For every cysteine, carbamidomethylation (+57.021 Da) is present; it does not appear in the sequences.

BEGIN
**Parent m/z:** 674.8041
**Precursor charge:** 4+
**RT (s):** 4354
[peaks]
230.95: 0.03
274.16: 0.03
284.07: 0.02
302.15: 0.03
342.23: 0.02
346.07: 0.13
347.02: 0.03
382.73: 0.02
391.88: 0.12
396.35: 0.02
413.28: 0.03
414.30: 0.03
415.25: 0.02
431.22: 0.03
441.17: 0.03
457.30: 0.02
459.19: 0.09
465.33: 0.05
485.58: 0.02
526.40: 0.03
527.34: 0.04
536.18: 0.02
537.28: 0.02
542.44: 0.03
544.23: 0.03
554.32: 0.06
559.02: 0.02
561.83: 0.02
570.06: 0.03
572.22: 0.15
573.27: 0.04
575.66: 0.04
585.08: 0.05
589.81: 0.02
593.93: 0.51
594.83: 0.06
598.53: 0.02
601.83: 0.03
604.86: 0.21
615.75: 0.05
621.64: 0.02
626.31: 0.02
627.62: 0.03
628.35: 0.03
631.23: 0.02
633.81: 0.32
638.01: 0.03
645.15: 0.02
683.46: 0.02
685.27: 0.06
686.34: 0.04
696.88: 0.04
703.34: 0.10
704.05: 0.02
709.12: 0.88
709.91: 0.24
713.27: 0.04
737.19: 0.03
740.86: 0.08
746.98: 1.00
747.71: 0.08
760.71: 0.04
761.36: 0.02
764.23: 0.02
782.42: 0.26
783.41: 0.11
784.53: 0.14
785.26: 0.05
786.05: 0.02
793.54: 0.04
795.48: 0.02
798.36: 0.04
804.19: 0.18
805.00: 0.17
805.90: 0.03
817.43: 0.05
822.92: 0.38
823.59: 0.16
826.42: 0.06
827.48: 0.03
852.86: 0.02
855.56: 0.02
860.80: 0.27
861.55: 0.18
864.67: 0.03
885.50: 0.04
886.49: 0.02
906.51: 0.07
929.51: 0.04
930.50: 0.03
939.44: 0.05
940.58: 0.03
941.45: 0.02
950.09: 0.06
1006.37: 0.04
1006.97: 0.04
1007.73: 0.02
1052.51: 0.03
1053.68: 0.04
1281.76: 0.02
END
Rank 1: DDDLLIISSDHGNDPCFPGTNHTR [near certain]
Mods: only the fixed ones; Monoisotopic mass: 2695.1933 Da; Intensity explained: 65%; Cleavages seen: 14 of 23; Source protein: Phosphopentomutase (DeoB, Q601I1); Precursor neutral mass: 2695.187 Da; Order not shown by the fragments: S9-D14, P18-G19, H22-R24
Ions assigned: y20+++ or b14-H2O++ (746.98); y19+++ (709.12); y10++ (593.93); y22+++ (822.92); y17+++ (633.81); y7+ (782.42); y16+++ (604.86); y23+++ (861.55); b15++ (804.19); b5+ (572.22); y21+++ (784.53); b3+ (346.07); y7++ (391.88); y7+ iso1 (783.41); y19-H2O+++ or y19-NH3+++ (703.34); b4+ (459.19); y16++ (906.51); b5-H2O+ (554.32); y17++ (950.09); b8+ (885.50); b5+ iso1 (573.27); y8+ (929.51); b7+ (798.36); y4+ (527.34); y3+ (413.28); b4-H2O+ (441.17); b2+ (230.95); y8+ iso1 (930.50); y5+ (628.35); b8+ iso1 (886.49)

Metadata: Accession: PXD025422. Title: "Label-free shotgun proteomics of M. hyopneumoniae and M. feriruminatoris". Species in the dataset: Mesomycoplasma hyopneumoniae 232 and Mycoplasma feriruminatoris. enzyme=trypsin. Precursors were fragmented using CID; instrument: LTQ Orbitrap Velos. Fragment tolerance: 0.5 m/z.